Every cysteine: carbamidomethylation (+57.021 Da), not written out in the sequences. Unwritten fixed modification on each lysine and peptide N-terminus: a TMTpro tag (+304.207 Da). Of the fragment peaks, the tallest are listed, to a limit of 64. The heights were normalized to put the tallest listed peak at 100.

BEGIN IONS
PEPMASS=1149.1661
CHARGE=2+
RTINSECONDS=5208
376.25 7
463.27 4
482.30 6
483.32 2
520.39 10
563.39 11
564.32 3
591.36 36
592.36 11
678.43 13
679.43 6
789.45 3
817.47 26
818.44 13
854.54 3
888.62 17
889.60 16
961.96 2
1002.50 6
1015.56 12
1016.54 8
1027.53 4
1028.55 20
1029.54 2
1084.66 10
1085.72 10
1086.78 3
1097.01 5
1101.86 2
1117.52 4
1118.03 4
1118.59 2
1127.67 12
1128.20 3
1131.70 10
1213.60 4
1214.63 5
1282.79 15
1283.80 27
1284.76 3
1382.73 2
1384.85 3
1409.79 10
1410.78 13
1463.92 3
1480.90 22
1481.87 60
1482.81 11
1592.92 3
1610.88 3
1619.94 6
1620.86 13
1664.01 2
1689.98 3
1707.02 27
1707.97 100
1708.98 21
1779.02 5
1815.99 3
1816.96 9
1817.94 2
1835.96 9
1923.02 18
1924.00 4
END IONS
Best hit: ASGAPEPTPTPVPIPVPIPR
Reliability: near certain
Other contenders: none in contention
Chemical formula: C100[13C]7H174N24[15N]2O29
Calculated monoisotopic mass: 2296.3116 Da
Matched intensity: 42%
Bonds covered: 10 of 19
Protein match: Siderophore biosynthesis non-ribosomal peptide synthetase modules (KY5_3423, A0A291Q9R1)
Location: 1058-1077
Interpreted peaks: 591.36 (b4) | 1707.02 (y16) | 817.47 (b6) | 1480.90 (y14) | 888.62 (y8) | 1282.79 (y12) | 818.44 (b6 iso1) | 678.43 (y6) | 1015.56 (b8) | 563.39 (a4 or y5-H2O) | 592.36 (b4 iso1) | 520.39 (b3) | 1084.66 (y10 or a9) | 1409.79 (b12) | 1816.96 (y18-H2O) | 1016.54 (b8 iso1) | 376.25 (b1) | 482.30 (y4) | 1619.94 (b14) | 679.43 (y6 iso1) | 1213.60 (b10) | 463.27 (b2) | 1689.98 (y16-NH3) | 1463.92 (y14-NH3) | 1592.92 (y15-NH3) | 1815.99 (b16) | 789.45 (a6) | 483.32 (y4 iso1)

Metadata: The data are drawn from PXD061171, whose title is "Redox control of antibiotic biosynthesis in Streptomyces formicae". The sample was taken from Streptomyces formicae. Sample conditions: material: whole-cell biomass; medium: SFM agar; time: 5 days growth. Protease used: trypsin. Fragment spectra were generated by CID and measured on Orbitrap Eclipse. MS2 resolution: low (0.5 m/z tolerance).